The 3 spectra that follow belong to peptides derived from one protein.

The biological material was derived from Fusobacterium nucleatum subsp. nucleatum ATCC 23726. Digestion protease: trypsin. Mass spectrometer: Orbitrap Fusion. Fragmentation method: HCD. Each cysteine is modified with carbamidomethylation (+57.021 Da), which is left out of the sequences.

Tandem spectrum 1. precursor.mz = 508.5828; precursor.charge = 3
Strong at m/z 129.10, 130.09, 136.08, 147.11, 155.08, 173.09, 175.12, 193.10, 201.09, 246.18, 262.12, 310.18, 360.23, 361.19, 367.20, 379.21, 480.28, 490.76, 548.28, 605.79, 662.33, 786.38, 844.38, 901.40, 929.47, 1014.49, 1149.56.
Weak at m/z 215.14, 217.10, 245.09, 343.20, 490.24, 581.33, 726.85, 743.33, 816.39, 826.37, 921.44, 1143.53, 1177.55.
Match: AELDDRNETIGYK 0.99
Assignments:
* 147.11 = y1
* 310.18 = y2
* 367.20 = y3
* 480.28 = y4
* 581.33 = y5
* 490.76 = y8^2+
* 548.28 = y9^2+
* 605.79 = y10^2+
* 662.33 = y11^2+
* 726.85 = y12^2+
* 201.09 = b2
* 129.10 = y1-H2O
* 130.09 = y1-NH3
* 173.09 = a2
* 215.14 = internal-TI
* 136.08 = imm Y

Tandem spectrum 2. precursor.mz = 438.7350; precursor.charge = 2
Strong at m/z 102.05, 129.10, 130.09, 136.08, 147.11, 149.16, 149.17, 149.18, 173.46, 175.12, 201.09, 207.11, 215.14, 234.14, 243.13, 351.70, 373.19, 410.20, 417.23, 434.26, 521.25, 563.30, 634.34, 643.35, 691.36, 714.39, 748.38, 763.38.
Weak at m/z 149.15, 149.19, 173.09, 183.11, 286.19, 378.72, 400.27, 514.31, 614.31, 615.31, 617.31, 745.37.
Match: IEAEMKR 0.99
Assignments:
* 175.12 = y1
* 434.26 = y3
* 563.30 = y4
* 634.34 = y5
* 763.38 = y6
* 243.13 = b2
* 286.19 = y2-NH3
* 417.23 = y3-NH3
* 617.31 = y5-NH3
* 745.37 = y6-H2O
* 373.19 = y6-H2O^2+
* 215.14 = a2
* 173.09 = internal-EA-CO
* 201.09 = internal-EA
* 102.05 = imm E

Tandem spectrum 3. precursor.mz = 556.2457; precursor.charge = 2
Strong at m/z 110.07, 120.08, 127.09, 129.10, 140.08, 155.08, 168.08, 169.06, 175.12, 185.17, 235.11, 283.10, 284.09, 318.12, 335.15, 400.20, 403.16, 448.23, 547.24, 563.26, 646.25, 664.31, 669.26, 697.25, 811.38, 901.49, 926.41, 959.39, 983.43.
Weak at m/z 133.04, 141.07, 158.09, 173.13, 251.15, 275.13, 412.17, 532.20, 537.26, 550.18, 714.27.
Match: QGDFTDLCR 0.99
Assignments:
* 175.12 = y1
* 335.15 = y2
* 448.23 = y3
* 563.26 = y4
* 664.31 = y5
* 811.38 = y6
* 926.41 = y7
* 983.43 = y8
* 318.12 = y2-NH3
* 168.08 = b2-H2O
* 169.06 = b2-NH3
* 283.10 = b3-H2O
* 284.09 = b3-NH3
* 532.20 = b5-NH3
* 646.25 = b6-H2O
* 158.09 = a2
* 547.24 = parent-H2O^2+
* 120.08 = imm F
* 133.04 = imm C(cam)

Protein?
Threonine--tRNA ligase (thrS, Q8RFS6).

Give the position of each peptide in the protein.
IEAEMKR (101-107), QGDFTDLCR (156-164), AELDDRNETIGYK (550-562).

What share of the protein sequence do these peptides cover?
Coverage by residue: 29 of 620 (5%).